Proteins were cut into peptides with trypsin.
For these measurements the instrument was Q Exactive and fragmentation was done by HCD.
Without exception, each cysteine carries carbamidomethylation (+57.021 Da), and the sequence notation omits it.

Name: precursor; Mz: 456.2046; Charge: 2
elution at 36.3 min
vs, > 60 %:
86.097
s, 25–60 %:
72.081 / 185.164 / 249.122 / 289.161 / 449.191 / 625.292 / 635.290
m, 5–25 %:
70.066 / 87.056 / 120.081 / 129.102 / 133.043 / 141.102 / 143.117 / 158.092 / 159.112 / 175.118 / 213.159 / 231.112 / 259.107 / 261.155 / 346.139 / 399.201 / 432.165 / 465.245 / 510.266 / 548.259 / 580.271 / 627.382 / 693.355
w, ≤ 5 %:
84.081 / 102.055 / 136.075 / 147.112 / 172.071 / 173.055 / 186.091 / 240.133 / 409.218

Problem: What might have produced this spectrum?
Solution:
#1 EFSVCGGR	very high

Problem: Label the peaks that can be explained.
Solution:
449.191 → y4
72.081 → imm(V)
635.290 → y6
249.122 → a2
289.161 → y3
120.081 → imm(F)
175.118 → y1
548.259 → y5
346.139 → b3-H2O
259.107 → b2-H2O
158.092 → y1-NH3
133.043 → imm(C(cam))
432.165 → y4-NH3
102.055 → a1

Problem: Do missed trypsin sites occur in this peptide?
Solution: Missed cleavages: none.